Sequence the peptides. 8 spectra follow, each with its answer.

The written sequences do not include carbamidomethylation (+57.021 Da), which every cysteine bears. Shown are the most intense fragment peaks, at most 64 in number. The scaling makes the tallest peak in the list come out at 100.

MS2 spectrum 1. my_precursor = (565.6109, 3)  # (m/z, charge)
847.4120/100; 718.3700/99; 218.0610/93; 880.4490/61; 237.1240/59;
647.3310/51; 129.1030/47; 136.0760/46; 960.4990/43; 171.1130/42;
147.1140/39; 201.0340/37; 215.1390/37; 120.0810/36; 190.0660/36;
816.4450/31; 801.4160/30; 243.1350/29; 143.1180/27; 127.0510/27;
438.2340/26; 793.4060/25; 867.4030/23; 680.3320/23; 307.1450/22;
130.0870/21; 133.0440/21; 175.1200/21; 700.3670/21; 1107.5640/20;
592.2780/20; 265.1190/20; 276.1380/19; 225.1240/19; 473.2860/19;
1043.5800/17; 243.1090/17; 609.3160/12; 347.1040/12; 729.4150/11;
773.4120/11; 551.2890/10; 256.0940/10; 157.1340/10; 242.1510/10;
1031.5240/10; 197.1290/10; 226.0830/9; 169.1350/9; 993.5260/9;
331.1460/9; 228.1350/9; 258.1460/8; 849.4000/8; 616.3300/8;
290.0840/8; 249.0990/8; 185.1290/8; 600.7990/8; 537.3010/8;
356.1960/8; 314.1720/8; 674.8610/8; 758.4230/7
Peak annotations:
y1-H2O	129.1030
y1-NH3	130.0870
immonium C(cam)	133.0440
y1	147.1140
a2	190.0660
b2	218.0610
b3	347.1040
int(LQN)	356.1960
y4	551.2890
y10-H2O++	609.3160
y5-CH4SO	616.3300
y11++	674.8610
y5	680.3320
y6-CH4SO	729.4150
y6	793.4060
y7-CH4SO	816.4450
y7	880.4490
y8	993.5260
y9-CH4SO	1043.5800
y9	1107.5640
Putative peptide: GCELQNLSLEEM(+15.99)KK, probability 0.99
Chemical formula: C69H119N19O26S2 | Share of listed intensity explained: 33% | Precursor neutral mass: 1693.811 Da | Residues the ladder does not order: G1-C2, L4-Q5, E11-K13

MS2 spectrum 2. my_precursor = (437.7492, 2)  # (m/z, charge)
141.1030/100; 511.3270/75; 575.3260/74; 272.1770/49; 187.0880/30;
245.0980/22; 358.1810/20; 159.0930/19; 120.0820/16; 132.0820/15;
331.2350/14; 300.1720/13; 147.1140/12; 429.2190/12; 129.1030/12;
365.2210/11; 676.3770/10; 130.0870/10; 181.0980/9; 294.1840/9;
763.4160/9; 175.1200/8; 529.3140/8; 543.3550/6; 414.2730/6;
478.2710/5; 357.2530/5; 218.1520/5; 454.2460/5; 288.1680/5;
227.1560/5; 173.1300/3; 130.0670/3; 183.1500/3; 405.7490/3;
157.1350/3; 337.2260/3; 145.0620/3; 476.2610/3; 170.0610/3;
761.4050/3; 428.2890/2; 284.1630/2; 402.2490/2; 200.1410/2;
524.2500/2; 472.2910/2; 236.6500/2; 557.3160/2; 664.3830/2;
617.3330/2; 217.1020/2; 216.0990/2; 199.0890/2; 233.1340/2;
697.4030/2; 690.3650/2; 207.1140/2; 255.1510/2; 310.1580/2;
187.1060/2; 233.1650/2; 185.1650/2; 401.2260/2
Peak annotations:
y1-H2O	129.1030
y1-NH3	130.0870
y1	147.1140
immonium W	159.0930
y2-H2O	200.1410
y2	218.1520
a2	272.1770
y5++	288.1680
b2	300.1720
y3	331.2350
int(PM(+15.99)L)	358.1810
parent-CH4SO++	405.7490
y4-CH4SO	414.2730
int(PM(+15.99)LA)	429.2190
y4	478.2710
y5-CH4SO	511.3270
y5	575.3260
b6-CH4SO	664.3830
y6-CH4SO	697.4030
y6	761.4050
Putative peptide: LWPM(+15.99)LAK, probability 0.99
Chemical formula: C42H67N9O9S | Share of listed intensity explained: 51% | Precursor neutral mass: 873.484 Da | Residues the ladder does not order: none

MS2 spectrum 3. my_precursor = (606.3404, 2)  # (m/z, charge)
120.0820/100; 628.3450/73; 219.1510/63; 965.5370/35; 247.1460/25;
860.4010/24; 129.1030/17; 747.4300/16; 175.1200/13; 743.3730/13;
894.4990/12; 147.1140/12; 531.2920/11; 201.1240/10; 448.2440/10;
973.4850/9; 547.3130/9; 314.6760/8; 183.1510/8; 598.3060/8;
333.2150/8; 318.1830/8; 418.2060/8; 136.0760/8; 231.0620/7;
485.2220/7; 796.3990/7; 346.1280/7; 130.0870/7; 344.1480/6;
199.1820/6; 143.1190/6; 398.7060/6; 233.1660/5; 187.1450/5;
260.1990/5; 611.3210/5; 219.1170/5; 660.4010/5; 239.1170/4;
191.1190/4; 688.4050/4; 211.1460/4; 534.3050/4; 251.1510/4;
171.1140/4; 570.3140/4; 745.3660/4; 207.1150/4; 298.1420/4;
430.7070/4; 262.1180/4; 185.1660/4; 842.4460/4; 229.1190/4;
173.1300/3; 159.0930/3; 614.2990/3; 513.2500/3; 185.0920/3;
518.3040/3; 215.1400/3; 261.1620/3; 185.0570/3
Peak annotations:
immonium F	120.0820
y1-H2O	129.1030
y1-NH3	130.0870
int(VA-CO)	143.1190
y1	147.1140
int(VA)	171.1140
int(SL-CO)	173.1300
int(SL)	201.1240
a2	219.1510
b2	247.1460
b3	318.1830
y3	333.2150
y4	448.2440
y5	547.3130
y6	660.4010
y7	747.4300
y8	894.4990
y9	965.5370
Putative peptide: FVAFSLVDSVK, probability 0.99
Chemical formula: C58H90N12O16 | Share of listed intensity explained: 51% | Precursor neutral mass: 1210.666 Da | Residues the ladder does not order: F1-V2, S9-V10

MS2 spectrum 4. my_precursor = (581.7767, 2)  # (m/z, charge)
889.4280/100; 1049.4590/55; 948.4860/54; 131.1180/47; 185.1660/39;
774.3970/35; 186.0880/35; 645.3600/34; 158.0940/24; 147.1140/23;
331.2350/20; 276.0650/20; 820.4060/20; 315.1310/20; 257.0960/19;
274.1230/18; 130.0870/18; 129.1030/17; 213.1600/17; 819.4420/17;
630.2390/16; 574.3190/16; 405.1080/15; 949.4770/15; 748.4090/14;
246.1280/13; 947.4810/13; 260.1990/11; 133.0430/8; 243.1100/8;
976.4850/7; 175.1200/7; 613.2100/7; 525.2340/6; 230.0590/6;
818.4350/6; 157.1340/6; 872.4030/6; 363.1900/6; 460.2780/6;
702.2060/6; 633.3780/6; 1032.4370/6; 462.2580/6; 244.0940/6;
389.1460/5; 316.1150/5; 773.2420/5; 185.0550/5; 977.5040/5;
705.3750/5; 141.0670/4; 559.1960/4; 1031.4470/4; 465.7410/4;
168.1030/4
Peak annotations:
y1-H2O	129.1030
y1-NH3	130.0870
immonium C(cam)	133.0430
y1	147.1140
int(AN-CO)	158.0940
int(AN)	186.0880
int(NE)	244.0940
a2	246.1280
y2	260.1990
b2	274.1230
int(CD)	276.0650
int(EAN)	315.1310
int(DEA)	316.1150
y3	331.2350
b3	389.1460
int(CDE)	405.1080
y4	460.2780
y9++	525.2340
y5	574.3190
y6	645.3600
y7	774.3970
y8-NH3	872.4030
y8	889.4280
y9-H2O	1031.4470
y9-NH3	1032.4370
y9	1049.4590
Putative peptide: ICDEANEAIK, probability 0.99
Chemical formula: C47H79N13O19S | Share of listed intensity explained: 58% | Precursor neutral mass: 1161.539 Da | Residues the ladder does not order: none

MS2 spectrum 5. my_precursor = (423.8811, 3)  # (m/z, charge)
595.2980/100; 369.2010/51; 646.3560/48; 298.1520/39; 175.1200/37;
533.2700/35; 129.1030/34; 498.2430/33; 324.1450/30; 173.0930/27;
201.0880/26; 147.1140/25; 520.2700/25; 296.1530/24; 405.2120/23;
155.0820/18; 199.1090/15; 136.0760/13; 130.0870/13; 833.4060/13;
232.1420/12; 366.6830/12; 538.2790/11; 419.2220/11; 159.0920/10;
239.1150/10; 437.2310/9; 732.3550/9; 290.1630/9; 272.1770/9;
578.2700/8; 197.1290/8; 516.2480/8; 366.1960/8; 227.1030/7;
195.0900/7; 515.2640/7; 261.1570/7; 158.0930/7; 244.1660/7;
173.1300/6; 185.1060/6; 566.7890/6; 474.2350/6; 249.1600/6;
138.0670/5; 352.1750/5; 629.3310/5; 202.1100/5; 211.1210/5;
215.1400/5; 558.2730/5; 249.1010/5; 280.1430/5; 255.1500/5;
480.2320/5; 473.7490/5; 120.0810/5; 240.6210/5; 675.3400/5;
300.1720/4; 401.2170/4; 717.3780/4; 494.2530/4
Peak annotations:
y1-NH3	158.0930
immonium W	159.0920
y1	175.1200
y3++	185.1060
int(HG)	195.0900
int(LT-H2O)	197.1290
int(PE-CO)	199.1090
int(TH-CO)	211.1210
int(LT)	215.1400
int(PE)	227.1030
y2	232.1420
int(TH)	239.1150
y4-H2O++	240.6210
int(WL-CO)	272.1770
a2	296.1530
y5++	298.1520
int(WL)	300.1720
b2	324.1450
y3-NH3	352.1750
y6++	366.6830
y3	369.2010
b3-H2O	419.2220
b3	437.2310
y8++	473.7490
y4-H2O	480.2320
y4	498.2430
b4-H2O	520.2700
b4	538.2790
y9-NH3++	558.2730
y9++	566.7890
y5-NH3	578.2700
y5	595.2980
b5	675.3400
y6	732.3550
y7	833.4060
Putative peptide: HWLTHPEHGR, probability 0.99
Chemical formula: C57H80N20O14 | Share of listed intensity explained: 60% | Precursor neutral mass: 1268.621 Da | Residues the ladder does not order: none

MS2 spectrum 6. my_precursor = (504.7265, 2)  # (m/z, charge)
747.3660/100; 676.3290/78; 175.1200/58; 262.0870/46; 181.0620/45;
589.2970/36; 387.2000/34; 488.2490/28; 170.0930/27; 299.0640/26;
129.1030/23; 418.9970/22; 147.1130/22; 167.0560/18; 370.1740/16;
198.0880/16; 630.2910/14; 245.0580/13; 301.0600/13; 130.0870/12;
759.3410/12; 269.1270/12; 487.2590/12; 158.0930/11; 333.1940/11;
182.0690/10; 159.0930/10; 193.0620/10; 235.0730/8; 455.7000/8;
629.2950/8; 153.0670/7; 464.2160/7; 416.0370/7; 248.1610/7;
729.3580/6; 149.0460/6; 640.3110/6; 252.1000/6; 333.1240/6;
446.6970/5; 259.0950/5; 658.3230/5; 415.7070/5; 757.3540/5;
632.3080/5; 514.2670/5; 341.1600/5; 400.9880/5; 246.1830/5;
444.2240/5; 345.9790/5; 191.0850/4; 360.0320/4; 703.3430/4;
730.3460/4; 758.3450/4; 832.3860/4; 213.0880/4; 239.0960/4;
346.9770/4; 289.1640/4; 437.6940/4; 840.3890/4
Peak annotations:
y1-NH3	158.0930
y1	175.1200
b2-CH4SO	198.0880
int(PD)	213.0880
b2-NH3	245.0580
b2	262.0870
b3-CH4SO	269.1270
b3	333.1240
y3-NH3	370.1740
y3	387.2000
y4	488.2490
y5	589.2970
y6-H2O	658.3230
y6	676.3290
y7-H2O	729.3580
y7-NH3	730.3460
y7	747.3660
Putative peptide: NM(+15.99)ASTTPDR, probability 0.99
Chemical formula: C38H65N13O17S | Share of listed intensity explained: 51% | Precursor neutral mass: 1007.438 Da | Residues the ladder does not order: N1-M2, P7-D8

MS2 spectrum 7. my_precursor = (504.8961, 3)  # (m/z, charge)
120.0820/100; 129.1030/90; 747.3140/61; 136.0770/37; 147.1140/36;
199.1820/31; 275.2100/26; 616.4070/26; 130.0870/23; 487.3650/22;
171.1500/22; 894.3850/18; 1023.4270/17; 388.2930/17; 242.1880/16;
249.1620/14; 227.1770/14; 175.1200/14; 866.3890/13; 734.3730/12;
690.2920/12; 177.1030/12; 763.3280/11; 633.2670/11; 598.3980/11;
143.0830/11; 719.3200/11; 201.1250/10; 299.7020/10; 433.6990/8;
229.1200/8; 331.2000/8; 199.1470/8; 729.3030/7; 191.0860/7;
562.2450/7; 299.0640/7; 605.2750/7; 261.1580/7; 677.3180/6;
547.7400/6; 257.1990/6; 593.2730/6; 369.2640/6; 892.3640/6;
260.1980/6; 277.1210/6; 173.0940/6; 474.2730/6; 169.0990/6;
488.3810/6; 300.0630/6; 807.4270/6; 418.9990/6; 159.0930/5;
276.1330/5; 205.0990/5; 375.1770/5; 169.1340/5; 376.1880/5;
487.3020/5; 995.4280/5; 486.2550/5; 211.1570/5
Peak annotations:
immonium F	120.0820
y1-H2O	129.1030
y1-NH3	130.0870
y1	147.1140
a2	171.1500
b2	199.1470
y2	261.1580
b5	474.2730
y5	562.2450
y8	763.3280
y9	892.3640
Putative peptide: VVGAFM(+15.99)EGGSGDENK, probability 0.99
Chemical formula: C62H97N17O25S | Share of listed intensity explained: 34% | Precursor neutral mass: 1511.666 Da | Residues the ladder does not order: G3-F5, G8-S10, G11-E13

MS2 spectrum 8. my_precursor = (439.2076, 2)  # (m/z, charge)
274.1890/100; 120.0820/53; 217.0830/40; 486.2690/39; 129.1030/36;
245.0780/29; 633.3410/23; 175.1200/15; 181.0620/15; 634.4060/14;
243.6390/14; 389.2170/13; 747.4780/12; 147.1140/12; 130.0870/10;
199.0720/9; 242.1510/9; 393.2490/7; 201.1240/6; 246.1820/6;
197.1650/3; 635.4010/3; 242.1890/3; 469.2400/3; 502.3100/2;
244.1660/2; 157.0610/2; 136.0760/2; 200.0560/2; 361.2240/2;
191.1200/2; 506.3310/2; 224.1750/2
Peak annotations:
immonium F	120.0820
y1	175.1200
a2	217.0830
y4++	243.6390
b2	245.0780
y2	274.1890
y3	389.2170
y4-NH3	469.2400
y4	486.2690
y5	633.3410
Putative peptide: DEFPDVR, probability 0.99
Chemical formula: C38H56N10O14 | Share of listed intensity explained: 67% | Precursor neutral mass: 876.401 Da | Residues the ladder does not order: D1-E2

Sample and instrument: Biological source: Arabidopsis thaliana. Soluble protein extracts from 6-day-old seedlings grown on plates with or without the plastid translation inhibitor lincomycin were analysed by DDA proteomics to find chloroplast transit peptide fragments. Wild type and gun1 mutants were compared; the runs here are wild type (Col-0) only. Proteins were cut into peptides with trypsin. MS used: Q Exactive.